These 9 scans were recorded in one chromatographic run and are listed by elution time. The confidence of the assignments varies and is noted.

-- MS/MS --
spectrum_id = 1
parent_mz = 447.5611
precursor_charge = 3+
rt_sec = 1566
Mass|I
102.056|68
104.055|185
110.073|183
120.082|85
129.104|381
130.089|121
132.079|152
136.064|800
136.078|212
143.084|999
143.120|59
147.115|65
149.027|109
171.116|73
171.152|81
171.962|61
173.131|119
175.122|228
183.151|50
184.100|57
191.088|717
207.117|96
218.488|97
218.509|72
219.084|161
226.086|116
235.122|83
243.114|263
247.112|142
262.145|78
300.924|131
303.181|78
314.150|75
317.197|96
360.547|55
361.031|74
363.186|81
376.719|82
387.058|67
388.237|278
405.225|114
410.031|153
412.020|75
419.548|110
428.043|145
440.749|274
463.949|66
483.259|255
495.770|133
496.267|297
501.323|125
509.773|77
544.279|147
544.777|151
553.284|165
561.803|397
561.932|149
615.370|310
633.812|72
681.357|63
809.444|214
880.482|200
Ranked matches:
1. SMNQAGHNIAAAR, probability 99%
Error: +14.9 ppm
Precursor neutral mass: 1339.661 Da
Fragment ions: 175.122 -> y1 | 317.197 -> y3 | 388.237 -> y4 | 501.323 -> y5 | 615.370 -> y6 | 376.719 -> y7^2 | 809.444 -> y8 | 405.225 -> y8^2 | 880.482 -> y9 | 440.749 -> y9^2 | 561.803 -> y11^2 | 219.084 -> b2 | 496.267 -> y10-17^2 | 553.284 -> y11-17^2 | 191.088 -> a2 | 314.150 -> int. NQA | 104.055 -> M immonium | 110.073 -> H immonium

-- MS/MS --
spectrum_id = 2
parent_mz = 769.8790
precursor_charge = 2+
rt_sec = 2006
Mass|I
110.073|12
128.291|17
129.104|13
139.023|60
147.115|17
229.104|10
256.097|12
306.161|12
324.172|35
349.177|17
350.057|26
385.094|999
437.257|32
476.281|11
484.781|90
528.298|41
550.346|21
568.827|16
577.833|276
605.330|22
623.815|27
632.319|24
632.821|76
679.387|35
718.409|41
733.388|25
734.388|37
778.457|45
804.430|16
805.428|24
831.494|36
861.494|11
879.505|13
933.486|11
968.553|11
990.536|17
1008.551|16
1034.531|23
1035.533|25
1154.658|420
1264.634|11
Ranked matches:
1. DEKMTNTLVETEK at M+1, probability 35%
2. DEKMTN(deam)TLVETEK, probability 10%
The 1 Da shift has two readings: isotope or deamidation.
Precursor neutral mass: 1537.743 Da (M+1 peak)
Fragment ions (first sequence): 147.115 -> y1 | 718.409 -> y6 | 933.486 -> y8 | 1034.531 -> y9 | 1035.533 -> y9 M+1

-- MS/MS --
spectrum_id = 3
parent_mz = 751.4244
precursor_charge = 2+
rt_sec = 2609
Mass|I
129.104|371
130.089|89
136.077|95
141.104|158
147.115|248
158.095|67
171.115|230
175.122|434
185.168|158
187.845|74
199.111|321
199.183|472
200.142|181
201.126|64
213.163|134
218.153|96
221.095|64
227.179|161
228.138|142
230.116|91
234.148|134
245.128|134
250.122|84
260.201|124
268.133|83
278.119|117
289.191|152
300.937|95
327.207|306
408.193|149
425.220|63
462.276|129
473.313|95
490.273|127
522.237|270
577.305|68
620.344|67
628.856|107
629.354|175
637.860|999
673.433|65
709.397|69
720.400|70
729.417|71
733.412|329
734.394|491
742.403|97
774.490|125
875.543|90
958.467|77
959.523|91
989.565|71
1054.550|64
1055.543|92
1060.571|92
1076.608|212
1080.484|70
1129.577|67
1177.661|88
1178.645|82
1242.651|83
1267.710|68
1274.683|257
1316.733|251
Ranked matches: no reliable match
Precursor neutral mass: 1500.834 Da

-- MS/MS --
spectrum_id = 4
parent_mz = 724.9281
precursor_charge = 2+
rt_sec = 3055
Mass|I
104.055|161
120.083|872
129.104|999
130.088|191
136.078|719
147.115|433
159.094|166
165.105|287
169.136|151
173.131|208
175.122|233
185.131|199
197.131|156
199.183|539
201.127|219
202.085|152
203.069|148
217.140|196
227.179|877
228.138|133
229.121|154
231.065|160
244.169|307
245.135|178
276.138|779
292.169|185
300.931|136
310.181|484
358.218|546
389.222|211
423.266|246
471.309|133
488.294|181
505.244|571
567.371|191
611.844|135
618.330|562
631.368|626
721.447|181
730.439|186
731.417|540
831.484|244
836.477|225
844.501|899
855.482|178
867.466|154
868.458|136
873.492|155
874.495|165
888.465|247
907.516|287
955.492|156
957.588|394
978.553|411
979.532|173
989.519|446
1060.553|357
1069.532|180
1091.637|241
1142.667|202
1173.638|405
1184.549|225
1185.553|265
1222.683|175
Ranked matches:
1. ILMLAAN(deam)HILNPK, probability 98%
Error: +13.5 ppm
Organism: Brochothrix thermosphacta
Precursor neutral mass: 1447.842 Da
Fragment ions: 147.115 -> y1 | 244.169 -> y2 | 721.447 -> y6 | 836.477 -> y7 | 907.516 -> y8 | 1222.683 -> y11 | 611.844 -> y11^2 | 227.179 -> b2 | 358.218 -> b3 | 471.309 -> b4 | 978.553 -> b9 | 1091.637 -> b10 | 129.104 -> y1-18 | 130.088 -> y1-17 | 199.183 -> a2 | 104.055 -> M immonium

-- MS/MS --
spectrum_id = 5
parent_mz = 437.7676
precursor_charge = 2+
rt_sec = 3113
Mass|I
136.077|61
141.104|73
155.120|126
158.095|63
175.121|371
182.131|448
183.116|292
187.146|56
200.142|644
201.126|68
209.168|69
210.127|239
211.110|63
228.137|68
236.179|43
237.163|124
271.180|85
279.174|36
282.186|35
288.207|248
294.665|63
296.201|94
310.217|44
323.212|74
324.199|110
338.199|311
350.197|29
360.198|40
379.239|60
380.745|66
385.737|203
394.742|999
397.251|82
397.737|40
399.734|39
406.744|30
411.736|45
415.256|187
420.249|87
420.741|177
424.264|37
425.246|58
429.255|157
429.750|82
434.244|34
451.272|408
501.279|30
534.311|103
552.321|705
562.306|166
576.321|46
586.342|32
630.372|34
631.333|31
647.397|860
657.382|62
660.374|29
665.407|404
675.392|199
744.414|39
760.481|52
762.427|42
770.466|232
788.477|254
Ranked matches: unknown
Precursor neutral mass: 873.521 Da

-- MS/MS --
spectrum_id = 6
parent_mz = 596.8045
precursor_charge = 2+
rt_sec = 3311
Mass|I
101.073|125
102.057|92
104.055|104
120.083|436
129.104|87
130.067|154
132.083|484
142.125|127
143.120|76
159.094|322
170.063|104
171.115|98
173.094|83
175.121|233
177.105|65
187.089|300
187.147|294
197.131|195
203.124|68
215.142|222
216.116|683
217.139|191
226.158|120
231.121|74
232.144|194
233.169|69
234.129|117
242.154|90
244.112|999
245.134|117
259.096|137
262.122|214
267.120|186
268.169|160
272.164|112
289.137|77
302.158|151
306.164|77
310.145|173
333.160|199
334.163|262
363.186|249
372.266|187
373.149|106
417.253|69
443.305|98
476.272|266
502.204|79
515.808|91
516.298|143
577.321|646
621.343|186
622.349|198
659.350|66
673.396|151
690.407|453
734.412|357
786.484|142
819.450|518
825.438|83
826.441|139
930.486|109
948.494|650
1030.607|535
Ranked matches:
1. GWEELTLMGR at M+1, probability 99%
Precursor neutral mass: 1191.594 Da (M+1 peak)
Fragment ions: 175.121 -> y1 | 232.144 -> y2 | 363.186 -> y3 | 476.272 -> y4 | 577.321 -> y5 | 690.407 -> y6 | 819.450 -> y7 | 948.494 -> y8 | 244.112 -> b2 | 502.204 -> b4 | 930.486 -> y8-18 | 216.116 -> a2 | 187.147 -> int. LT-28 | 197.131 -> int. LT-18 | 215.142 -> int. LT | 217.139 -> int. LM-28 | 245.134 -> int. LM | 259.096 -> int. EE | 302.158 -> int. LMG | 102.057 -> E immonium | 104.055 -> M immonium | 159.094 -> W immonium

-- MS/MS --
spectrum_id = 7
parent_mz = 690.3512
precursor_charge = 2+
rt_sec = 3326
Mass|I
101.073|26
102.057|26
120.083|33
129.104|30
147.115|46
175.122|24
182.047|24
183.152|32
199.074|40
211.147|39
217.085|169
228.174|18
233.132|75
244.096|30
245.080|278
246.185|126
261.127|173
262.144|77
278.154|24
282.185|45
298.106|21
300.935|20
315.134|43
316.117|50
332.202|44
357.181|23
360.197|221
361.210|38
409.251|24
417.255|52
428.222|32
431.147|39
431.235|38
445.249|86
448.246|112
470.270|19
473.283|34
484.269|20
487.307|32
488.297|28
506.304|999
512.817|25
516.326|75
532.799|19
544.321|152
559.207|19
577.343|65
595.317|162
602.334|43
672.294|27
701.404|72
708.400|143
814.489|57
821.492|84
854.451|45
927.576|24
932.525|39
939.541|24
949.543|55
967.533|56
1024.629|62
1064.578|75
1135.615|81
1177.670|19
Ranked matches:
1. N(deam)EADQLIFSVDK, probability 99%
Error: +19.0 ppm
Organism: Brochothrix thermosphacta
Precursor neutral mass: 1378.688 Da
Fragment ions: 147.115 -> y1 | 262.144 -> y2 | 361.210 -> y3 | 448.246 -> y4 | 595.317 -> y5 | 708.400 -> y6 | 821.492 -> y7 | 949.543 -> y8 | 1064.578 -> y9 | 532.799 -> y9^2 | 1135.615 -> y10 | 245.080 -> b2 | 316.117 -> b3 | 431.147 -> b4 | 559.207 -> b5 | 672.294 -> b6 | 129.104 -> y1-18 | 932.525 -> y8-17 | 298.106 -> b3-18 | 217.085 -> a2 | 315.134 -> int. ADQ | 357.181 -> int. DQL | 428.222 -> int. ADQL | 470.270 -> int. DQLI | 101.073 -> Q immonium | 102.057 -> E immonium | 120.083 -> F immonium

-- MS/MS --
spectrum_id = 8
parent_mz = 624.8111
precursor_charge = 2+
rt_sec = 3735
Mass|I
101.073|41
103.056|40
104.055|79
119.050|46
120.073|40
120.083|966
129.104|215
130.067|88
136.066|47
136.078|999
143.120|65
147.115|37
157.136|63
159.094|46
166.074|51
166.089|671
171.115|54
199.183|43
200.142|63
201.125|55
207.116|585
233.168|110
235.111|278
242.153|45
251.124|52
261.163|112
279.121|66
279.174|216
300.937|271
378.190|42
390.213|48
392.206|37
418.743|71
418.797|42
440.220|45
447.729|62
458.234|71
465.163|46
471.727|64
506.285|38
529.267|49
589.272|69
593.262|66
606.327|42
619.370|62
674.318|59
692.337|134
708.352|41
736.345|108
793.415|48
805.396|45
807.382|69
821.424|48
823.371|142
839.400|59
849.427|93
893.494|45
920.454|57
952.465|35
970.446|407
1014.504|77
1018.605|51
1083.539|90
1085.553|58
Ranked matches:
1. YADDKVMFLF, probability 99%
Error: +14.4 ppm
Organism: Brochothrix thermosphacta
Precursor neutral mass: 1247.608 Da
Fragment ions: 166.089 -> y1 | 279.174 -> y2 | 1014.504 -> y8 | 1085.553 -> y9 | 235.111 -> b2 | 465.163 -> b4 | 593.262 -> b5 | 692.337 -> b6 | 823.371 -> b7 | 970.446 -> b8 | 1083.539 -> b9 | 261.163 -> y2-18 | 674.318 -> b6-18 | 207.116 -> a2 | 251.124 -> int. MF-28 | 279.121 -> int. MF | 378.190 -> int. VMF | 392.206 -> int. MFL | 458.234 -> int. DDKV | 506.285 -> int. KVMF | 104.055 -> M immonium | 120.083 -> F immonium | 136.078 -> Y immonium

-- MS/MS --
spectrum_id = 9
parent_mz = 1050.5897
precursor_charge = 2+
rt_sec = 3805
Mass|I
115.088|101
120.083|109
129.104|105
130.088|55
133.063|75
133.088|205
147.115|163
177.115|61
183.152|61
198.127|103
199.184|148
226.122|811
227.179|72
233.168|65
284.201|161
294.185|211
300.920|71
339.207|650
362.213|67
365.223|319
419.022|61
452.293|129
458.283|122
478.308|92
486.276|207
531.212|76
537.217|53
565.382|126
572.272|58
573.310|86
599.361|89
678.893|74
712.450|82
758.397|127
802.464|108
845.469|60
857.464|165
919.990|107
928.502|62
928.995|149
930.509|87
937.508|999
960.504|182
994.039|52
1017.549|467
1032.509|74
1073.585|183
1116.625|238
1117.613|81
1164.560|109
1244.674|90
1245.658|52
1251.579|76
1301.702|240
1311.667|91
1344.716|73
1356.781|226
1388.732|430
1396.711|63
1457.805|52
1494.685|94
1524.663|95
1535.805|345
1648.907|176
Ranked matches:
1. LLPQLFSGQVSQN(-nh3)GGLIAFK, probability 60%
2. LLPQLFSGQVSQ(-nh3)NGGLIAFK, probability 10%
Localization is not certain.
Precursor neutral mass: 2099.165 Da
Fragment ions (first sequence): 147.115 -> y1 | 294.185 -> y2 | 365.223 -> y3 | 478.308 -> y4 | 802.464 -> y8 | 930.509 -> y9 | 1017.549 -> y10 | 1116.625 -> y11 | 1244.674 -> y12 | 1301.702 -> y13 | 1388.732 -> y14 | 1535.805 -> y15 | 1648.907 -> y16 | 937.508 -> y18^2 | 994.039 -> y19^2 | 227.179 -> b2 | 452.293 -> b4 | 565.382 -> b5 | 712.450 -> b6 | 129.104 -> y1-18 | 130.088 -> y1-17 | 928.502 -> y18-18^2 | 928.995 -> y18-17^2 | 199.184 -> a2 | 198.127 -> int. PQ-28 | 226.122 -> int. PQ | 284.201 -> int. GLI | 339.207 -> int. LPQ | 486.276 -> int. PQLF | 573.310 -> int. PQLFS | 120.083 -> F immonium

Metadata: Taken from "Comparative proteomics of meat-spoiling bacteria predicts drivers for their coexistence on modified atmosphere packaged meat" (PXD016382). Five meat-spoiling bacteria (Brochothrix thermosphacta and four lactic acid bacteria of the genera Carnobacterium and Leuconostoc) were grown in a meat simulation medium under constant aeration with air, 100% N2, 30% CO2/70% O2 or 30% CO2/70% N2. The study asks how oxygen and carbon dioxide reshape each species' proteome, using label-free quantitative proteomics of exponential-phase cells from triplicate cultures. Protease: trypsin. The mass spectrometer used was Q Exactive HF-X, with HCD as the fragmentation method.